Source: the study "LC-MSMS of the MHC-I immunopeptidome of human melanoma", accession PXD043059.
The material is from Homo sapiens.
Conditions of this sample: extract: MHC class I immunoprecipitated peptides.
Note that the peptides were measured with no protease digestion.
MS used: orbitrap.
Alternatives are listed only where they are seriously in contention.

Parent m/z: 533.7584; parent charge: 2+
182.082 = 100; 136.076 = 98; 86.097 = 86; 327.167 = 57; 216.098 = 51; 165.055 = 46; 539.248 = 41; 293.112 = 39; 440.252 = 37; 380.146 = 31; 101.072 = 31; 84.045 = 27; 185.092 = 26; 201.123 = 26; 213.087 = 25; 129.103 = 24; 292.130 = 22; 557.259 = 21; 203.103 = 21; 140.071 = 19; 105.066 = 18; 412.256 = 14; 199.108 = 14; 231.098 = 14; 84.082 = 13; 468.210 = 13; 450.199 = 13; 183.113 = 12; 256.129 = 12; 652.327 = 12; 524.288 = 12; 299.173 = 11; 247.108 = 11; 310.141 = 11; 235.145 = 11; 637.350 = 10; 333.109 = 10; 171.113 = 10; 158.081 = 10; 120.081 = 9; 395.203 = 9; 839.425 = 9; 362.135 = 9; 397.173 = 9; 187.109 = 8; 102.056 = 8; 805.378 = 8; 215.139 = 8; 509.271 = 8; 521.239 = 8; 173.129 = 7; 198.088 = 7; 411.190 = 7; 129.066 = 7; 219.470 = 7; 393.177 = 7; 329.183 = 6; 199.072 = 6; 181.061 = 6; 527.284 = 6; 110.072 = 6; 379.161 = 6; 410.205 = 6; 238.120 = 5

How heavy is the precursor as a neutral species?
Taking the proton mass 1.00728 off the m/z and then multiplying by 2 gives 1065.502 Da.

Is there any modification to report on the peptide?
No, none to report.

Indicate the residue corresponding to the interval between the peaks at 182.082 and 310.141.
The gap is 128.059, which matches glutamine (Q), residue mass 128.059.

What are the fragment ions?
- 84.045: E-H2O immonium
- 86.097: L/I immonium
- 101.072: Q immonium
- 102.056: a1
- 129.066: internal GA
- 136.076: Y immonium
- 171.113: internal TP-CO
- 173.129: internal IS-CO
- 182.082: y1
- 183.113: internal IS-H2O
- 198.088: internal SQ-H2O
- 199.108: internal TP
- 201.123: internal IS
- 203.103: a2
- 213.087: b2-H2O
- 216.098: internal SQ
- 231.098: b2
- 238.120: internal PTG-H2O
- 256.129: internal PTG
- 292.130: y2-H2O
- 293.112: y2-NH3
- 310.141: y2
- 327.167: internal PTGA
- 329.183: internal ISQ
- 379.161: y3-H2O
- 380.146: y3-NH3
- 397.173: y3
- 411.190: b4-H2O
- 440.252: internal PTGAI
- 468.210: b5-H2O
- 527.284: internal PTGAIS
- 539.248: b6-H2O
- 557.259: b6
- 652.327: b7-H2O

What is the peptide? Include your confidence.
ETPTGAISQY - 99%

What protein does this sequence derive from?
TOG array regulator of axonemal microtubules protein 1 (TOGARAM1, Q9Y4F4), residues 1221 to 1230.

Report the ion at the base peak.
The annotation at m/z 182.082 is y1, which stands for the last residue (Y), charge 1+.

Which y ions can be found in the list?
y1, y2 and y3.